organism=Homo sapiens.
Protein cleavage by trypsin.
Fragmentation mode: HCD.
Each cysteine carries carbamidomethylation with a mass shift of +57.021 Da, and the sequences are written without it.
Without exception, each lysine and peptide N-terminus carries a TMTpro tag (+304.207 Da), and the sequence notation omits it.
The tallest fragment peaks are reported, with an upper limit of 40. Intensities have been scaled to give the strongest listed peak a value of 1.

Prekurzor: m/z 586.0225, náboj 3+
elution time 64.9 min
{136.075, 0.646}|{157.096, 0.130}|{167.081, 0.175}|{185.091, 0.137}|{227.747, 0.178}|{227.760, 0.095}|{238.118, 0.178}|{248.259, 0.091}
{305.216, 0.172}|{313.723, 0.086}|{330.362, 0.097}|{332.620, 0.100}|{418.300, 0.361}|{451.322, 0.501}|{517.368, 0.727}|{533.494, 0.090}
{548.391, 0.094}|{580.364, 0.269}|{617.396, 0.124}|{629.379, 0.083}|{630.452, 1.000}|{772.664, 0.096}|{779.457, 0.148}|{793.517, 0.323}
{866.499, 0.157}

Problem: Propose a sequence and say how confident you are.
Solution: {"LVLYPSAQEK": "almost certain"}

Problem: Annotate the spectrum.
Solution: imm Y at 136.075; internal-PS-CO at 157.096; internal-PS-H2O at 167.081; internal-PS at 185.091; intact tag at 305.216; b1 at 418.300; y1 at 451.322; b2 at 517.368; y2 at 580.364; b3 at 630.452; y4 at 779.457; b4 at 793.517; y5 at 866.499

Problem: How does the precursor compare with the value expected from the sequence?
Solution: The m/z should be 586.0215 in theory, so the error is +1.7 ppm.

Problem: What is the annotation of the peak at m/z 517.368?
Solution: m/z 517.368 corresponds to b2, i.e. the first 2 residues (LV), charge 1+.

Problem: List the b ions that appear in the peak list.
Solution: b1, b2, b3 and b4.